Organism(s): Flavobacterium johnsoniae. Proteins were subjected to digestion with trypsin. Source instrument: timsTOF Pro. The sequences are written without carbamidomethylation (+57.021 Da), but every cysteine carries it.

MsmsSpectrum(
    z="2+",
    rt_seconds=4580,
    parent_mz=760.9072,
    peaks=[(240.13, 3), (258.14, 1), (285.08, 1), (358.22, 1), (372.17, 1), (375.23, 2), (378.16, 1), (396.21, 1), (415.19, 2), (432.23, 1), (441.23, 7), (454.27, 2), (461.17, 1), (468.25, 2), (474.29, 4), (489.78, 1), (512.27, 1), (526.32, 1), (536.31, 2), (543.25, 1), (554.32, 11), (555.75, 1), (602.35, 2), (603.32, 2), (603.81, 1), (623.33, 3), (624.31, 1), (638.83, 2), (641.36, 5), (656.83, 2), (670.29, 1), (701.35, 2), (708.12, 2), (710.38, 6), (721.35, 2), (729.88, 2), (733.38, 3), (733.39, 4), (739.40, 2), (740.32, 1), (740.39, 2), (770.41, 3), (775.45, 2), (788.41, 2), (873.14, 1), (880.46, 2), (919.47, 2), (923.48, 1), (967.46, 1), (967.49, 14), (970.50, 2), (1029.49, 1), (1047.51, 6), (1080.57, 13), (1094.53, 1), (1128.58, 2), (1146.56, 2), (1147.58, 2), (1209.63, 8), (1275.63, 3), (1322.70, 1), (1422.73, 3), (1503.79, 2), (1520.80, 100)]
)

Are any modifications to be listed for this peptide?
No reportable modification.

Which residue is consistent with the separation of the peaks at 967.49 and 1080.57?
A residue mass of 113.08, that of leucine or isoleucine (L/I), matches the observed gap of 113.08.

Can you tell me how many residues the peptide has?
The peptide is 13 residues long.

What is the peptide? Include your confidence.
TPLELSFMQVEKV
Confidence: 0.99

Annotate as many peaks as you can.
* 375.23 = y3+
* 432.23 = y7-NH3++
* 441.23 = b4+
* 474.29 = y4+
* 526.32 = a5+
* 536.31 = b5-H2O+
* 554.32 = b5+
* 602.35 = y5+
* 623.33 = b6-H2O+
* 641.36 = b6+
* 710.38 = y12++
* 733.39 = y6+
* 770.41 = b7-H2O+
* 788.41 = b7+
* 880.46 = y7+
* 919.47 = b8+
* 967.49 = y8+
* 1029.49 = b9-H2O+
* 1047.51 = b9+
* 1080.57 = y9+
* 1128.58 = b10-H2O+
* 1209.63 = y10+
* 1275.63 = b11+
* 1322.70 = y11+
* 1520.80 = p+